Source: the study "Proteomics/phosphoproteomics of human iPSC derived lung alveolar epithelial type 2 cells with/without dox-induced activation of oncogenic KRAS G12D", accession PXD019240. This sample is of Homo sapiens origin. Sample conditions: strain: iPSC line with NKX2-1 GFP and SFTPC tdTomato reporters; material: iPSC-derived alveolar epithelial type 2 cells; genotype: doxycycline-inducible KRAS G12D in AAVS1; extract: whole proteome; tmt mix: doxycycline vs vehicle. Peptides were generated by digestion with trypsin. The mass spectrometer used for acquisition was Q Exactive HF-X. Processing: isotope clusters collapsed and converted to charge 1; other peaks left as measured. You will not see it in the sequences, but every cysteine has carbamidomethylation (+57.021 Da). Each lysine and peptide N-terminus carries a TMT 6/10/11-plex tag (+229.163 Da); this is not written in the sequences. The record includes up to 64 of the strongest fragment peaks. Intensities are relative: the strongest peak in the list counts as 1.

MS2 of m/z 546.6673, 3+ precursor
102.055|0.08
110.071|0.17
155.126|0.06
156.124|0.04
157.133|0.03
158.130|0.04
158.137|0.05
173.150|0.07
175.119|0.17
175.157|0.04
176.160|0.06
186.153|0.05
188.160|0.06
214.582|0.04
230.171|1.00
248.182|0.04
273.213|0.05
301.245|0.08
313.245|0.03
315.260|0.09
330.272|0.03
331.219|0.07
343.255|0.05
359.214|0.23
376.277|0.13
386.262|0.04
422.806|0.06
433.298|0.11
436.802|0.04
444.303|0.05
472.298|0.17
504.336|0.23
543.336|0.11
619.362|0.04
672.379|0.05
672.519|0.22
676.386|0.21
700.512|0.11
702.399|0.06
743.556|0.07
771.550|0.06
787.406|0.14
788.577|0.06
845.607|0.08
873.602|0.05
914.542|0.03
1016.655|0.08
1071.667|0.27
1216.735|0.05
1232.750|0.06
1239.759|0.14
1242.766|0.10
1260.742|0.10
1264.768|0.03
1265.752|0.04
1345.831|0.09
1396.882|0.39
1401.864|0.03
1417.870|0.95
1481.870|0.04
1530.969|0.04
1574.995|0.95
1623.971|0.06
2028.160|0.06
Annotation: 376.277 is y1; 433.298 is y2; 504.336 is y3; 619.362 is y4; 343.255 is b1; 700.512 is b2; 771.550 is b3; 436.802 is b4++; 702.399 is y5-CH4SO; 315.260 is a1; 672.519 is a2; 743.556 is a3; 230.171 is intact tag
Proposed peptide: LKATM[+15.9949]DAGK, 90%
Mods: oxidation on M5 | Molecular formula: C63[13C]12H131N14[15N]3O20S | Calculated monoisotopic mass: 1636.9791 Da | Intensity explained: 27% | Observed mass: 1636.980 Da